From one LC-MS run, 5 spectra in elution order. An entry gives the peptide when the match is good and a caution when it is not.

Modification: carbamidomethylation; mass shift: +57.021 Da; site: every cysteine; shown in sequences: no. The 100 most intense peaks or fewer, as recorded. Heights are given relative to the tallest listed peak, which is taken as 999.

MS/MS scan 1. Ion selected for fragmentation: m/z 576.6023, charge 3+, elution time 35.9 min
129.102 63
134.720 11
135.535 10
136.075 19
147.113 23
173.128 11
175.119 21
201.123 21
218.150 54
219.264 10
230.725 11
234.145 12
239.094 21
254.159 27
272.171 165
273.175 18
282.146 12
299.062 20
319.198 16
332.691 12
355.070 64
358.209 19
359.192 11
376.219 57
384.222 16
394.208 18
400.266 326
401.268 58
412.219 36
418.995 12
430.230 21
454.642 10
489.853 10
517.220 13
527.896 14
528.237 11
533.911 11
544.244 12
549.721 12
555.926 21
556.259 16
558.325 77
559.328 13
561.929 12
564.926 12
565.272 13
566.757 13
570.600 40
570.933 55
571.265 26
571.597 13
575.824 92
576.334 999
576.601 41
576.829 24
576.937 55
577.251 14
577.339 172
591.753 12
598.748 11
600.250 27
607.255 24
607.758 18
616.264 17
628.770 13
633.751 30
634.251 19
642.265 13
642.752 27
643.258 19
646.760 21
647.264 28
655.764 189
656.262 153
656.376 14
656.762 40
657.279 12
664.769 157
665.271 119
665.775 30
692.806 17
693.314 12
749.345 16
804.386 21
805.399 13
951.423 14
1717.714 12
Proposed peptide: none found

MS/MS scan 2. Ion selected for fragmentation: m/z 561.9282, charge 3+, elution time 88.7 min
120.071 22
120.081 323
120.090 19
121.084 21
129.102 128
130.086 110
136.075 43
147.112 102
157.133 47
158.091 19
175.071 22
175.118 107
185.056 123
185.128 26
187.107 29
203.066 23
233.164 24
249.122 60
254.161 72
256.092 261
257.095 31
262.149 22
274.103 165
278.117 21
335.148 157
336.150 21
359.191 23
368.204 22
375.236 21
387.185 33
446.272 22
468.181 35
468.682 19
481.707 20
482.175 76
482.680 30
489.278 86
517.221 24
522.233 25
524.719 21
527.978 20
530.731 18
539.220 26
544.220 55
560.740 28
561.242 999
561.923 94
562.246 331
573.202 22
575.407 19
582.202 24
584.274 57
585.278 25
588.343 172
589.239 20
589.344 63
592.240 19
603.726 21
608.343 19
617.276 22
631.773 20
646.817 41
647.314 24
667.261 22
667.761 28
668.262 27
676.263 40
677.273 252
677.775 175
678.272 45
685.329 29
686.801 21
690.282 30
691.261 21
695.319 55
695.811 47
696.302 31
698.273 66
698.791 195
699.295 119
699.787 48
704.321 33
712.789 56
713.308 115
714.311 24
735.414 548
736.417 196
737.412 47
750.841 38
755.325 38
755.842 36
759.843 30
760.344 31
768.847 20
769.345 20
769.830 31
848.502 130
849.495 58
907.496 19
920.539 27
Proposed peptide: FEDGHLPEIYNAIK + a calcium ion in place of two protons (+37.947 Da) (site open)
Match confidence: probable, 90%
Fragment ions:
120.081  imm F
677.273  b11++
677.775  b11++ isotope
129.102  y1-H2O
130.086  y1-NH3
147.112  y1
561.923  parent+++
482.175  b8++
249.122  a2
712.789  b12++
695.319  y12-H2O++
695.811  y12-NH3++
678.272  b11++ 2nd isotope
136.075  imm Y
646.817  y11++
704.321  y12++
760.344  y13-NH3++
482.680  b8++ isotope
759.843  y13-H2O++
647.314  y11++ isotope
121.084  imm F isotope
768.847  y13++
769.345  y13++ isotope
608.343  y5

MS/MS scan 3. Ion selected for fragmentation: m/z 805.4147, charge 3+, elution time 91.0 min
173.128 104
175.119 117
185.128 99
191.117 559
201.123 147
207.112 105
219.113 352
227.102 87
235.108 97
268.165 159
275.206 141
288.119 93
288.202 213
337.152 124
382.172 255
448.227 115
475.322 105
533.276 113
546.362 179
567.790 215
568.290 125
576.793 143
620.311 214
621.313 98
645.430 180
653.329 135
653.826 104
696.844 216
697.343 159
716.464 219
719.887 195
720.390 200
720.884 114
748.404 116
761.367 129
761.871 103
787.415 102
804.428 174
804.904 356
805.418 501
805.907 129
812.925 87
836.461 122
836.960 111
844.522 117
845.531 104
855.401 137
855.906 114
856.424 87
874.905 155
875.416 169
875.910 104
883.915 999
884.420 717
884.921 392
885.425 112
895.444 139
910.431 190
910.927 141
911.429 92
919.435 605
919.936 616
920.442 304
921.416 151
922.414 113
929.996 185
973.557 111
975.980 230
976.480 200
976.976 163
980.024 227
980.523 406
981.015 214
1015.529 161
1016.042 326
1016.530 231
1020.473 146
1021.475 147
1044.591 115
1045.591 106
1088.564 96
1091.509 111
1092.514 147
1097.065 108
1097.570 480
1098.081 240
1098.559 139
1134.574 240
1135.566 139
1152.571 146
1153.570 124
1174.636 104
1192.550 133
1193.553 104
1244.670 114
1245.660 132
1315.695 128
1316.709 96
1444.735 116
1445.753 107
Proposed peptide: AFYATADVKEAAEAEQAVASIKK at M+3
Match confidence: probable, 90%
Fragment ions:
883.915  b17++
884.420  b17++ isotope
191.117  a2
1097.570  y21++ isotope
980.523  y19++ isotope
884.921  b17++ 2nd isotope
219.113  b2
382.172  b3
1098.081  y21++ 2nd isotope
980.024  y19++
716.464  y7
645.430  y6
546.362  y5
1015.529  y20++
874.905  b17-H2O++
275.206  y2
1315.695  y13
836.461  y16++
844.522  y8
1444.735  y14
1044.591  y10
1244.670  y12
885.425  b17++ 3rd isotope
836.960  y16++ isotope
973.557  y9
1097.065  y21++
1045.591  y10 isotope
475.322  y4
845.531  y8 isotope
1316.709  y13 isotope
1088.564  y21-NH3++
288.119  int. TAD

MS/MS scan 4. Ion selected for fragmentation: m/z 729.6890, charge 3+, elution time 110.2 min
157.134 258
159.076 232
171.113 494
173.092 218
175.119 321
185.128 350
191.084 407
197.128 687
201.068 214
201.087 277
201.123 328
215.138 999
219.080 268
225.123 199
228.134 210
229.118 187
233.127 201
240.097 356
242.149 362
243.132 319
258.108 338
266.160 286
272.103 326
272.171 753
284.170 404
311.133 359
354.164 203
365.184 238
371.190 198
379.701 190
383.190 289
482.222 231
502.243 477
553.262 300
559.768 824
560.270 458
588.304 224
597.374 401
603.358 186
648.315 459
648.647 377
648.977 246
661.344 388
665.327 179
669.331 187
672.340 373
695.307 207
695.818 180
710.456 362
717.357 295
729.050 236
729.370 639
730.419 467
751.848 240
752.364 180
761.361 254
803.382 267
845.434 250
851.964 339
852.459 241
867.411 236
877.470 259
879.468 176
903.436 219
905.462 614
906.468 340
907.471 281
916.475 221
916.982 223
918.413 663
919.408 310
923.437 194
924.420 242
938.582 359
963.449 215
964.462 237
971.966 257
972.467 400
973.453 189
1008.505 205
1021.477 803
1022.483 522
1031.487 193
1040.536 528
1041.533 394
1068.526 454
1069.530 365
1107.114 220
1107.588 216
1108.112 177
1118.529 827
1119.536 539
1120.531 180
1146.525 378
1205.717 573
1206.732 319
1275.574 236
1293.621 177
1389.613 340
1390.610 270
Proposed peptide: EIEQALLNEDIDMAVHSMK at M+1
Match confidence: confident, 99%
Fragment ions:
215.138  a2
918.413  y8
1040.536  b9
502.243  y4
972.467  y17++
1041.533  b9 isotope
1146.525  y10
672.340  y6
1389.613  y12
243.132  b2
919.408  y8 isotope
553.262  b5-H2O
1390.610  y12 isotope
803.382  y7
751.848  y13++
365.184  y3
1275.574  y11
482.222  b4-H2O
963.449  y17-H2O++
695.307  y12++
354.164  b3-H2O
225.123  b2-H2O
371.190  int. IEQ
1031.487  y9

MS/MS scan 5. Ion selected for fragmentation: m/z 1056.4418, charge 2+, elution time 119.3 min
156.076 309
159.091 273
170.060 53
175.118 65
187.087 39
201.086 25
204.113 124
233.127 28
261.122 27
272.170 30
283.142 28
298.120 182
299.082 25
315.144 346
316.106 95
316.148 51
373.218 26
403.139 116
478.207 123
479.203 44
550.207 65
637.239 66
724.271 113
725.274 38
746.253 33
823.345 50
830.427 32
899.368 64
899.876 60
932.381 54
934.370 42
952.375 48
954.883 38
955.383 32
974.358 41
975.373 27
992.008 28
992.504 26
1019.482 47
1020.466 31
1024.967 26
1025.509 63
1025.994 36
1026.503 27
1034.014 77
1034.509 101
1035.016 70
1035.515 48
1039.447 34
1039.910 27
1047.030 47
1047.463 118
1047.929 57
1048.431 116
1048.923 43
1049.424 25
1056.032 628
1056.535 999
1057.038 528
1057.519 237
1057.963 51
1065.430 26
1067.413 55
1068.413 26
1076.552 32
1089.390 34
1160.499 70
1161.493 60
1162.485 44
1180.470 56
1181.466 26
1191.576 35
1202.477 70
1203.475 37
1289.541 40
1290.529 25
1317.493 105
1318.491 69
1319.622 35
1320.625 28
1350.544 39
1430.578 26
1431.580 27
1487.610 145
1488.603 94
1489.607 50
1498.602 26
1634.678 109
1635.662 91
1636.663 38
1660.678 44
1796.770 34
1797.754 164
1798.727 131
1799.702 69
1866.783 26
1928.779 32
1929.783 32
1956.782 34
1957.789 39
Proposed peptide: WQYFGIDLDEVSSFSCH with a sodium ion in place of a proton (+21.982 Da); the site is not settled
Match confidence: probable, 90%
Fragment ions:
315.144  b2
156.076  y1
159.091  imm W
298.120  b2-NH3
1797.754  y15
1487.610  y13
478.207  b3
403.139  y3
1048.431  parent-NH3++ isotope
724.271  y6
1634.678  y14
1317.493  y11
316.106  y2
1488.603  y13 isotope
1160.499  b9
1202.477  y10
1318.491  y11 isotope
637.239  y5
550.207  y4
899.368  y15++
1161.493  b9 isotope
899.876  y15++ isotope
1047.929  parent-NH3++
316.148  int. EVS
823.345  y7
1489.607  y13 2nd isotope
952.375  y8
1048.923  parent-NH3++ 2nd isotope
934.370  y8-H2O
1289.541  b10
1957.789  b16 isotope
725.274  y6 isotope
954.883  y16-NH3++
1203.475  y10 isotope
1796.770  b15
1956.782  b16
1089.390  y9
955.383  y16-NH3++ isotope
1431.580  y12 isotope
1430.578  y12
1049.424  parent-NH3++ 3rd isotope

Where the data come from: The sample comes from Bacillus atrophaeus ATCC 9372. Conditions of this sample: strain: ATCC 9372; material: spores; extract: SDS-PAGE single band, trypsin digest. Enzyme used for proteolysis: trypsin. Measured on Q Exactive HF.